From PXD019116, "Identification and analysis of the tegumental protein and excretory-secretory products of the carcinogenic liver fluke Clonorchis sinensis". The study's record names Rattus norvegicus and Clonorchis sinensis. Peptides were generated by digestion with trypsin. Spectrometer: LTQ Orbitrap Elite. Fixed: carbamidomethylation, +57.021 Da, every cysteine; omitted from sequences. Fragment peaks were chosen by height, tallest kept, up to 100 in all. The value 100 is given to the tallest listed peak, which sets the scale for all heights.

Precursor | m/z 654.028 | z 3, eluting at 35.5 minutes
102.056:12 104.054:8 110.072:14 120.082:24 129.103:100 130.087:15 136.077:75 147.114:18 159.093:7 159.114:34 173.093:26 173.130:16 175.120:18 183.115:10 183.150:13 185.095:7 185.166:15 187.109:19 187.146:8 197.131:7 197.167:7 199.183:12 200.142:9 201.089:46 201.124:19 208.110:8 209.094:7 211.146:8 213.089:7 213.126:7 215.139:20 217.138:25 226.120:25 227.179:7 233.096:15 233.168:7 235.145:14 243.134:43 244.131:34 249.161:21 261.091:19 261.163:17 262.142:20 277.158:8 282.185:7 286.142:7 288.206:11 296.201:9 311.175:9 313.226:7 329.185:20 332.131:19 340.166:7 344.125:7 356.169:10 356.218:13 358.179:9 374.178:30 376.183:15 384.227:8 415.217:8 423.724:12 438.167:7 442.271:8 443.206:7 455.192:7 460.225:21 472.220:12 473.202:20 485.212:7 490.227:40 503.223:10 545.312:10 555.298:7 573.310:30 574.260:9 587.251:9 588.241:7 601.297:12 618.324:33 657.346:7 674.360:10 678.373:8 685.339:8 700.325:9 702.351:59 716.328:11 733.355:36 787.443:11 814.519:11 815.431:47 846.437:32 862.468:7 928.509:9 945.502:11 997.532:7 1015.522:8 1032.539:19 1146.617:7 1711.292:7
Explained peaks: y1+ at 147.114, y2+ at 262.142, y3+ at 376.183, y4+ at 490.227, y5+ at 618.324, y6+ at 733.355, y7+ at 846.437, y7++ at 423.724, y8+ at 945.502, y9+ at 1032.539, b2+ at 200.142, b3+ at 329.185, b4+ at 460.225, b5+ at 573.310, b6+ at 702.351, b7+ at 815.431, b8+ at 928.509, y1-H2O+ at 129.103, y1-NH3+ at 130.087, y2-H2O+ at 244.131, y3-H2O+ at 358.179, y4-H2O+ at 472.220, y4-NH3+ at 473.202, y5-NH3+ at 601.297, y6-NH3+ at 716.328, y7-NH3++ at 415.217, y9-NH3+ at 1015.522, b2-NH3+ at 183.115, b3-H2O+ at 311.175, b4-NH3+ at 443.206, b5-H2O+ at 555.298, b6-NH3+ at 685.339, b9-H2O+ at 997.532, a5+ at 545.312, a6+ at 674.360, a7+ at 787.443, internal-AEM at 332.131, internal-NND at 344.125, internal-LEL at 356.218, internal-EML at 374.178, internal-EMLE at 503.223, immonium E at 102.056, immonium M at 104.054
Peptide call: KAEMLELLSVLDKNNDK (prob. 99%)
Share of listed intensity explained: 51%; Bonds covered: 15 of 16; From protein: Uncharacterized protein (CLF_104621, G7YNX5); Measured neutral mass: 1959.062 Da; Residues whose order the peaks leave open: K1-A2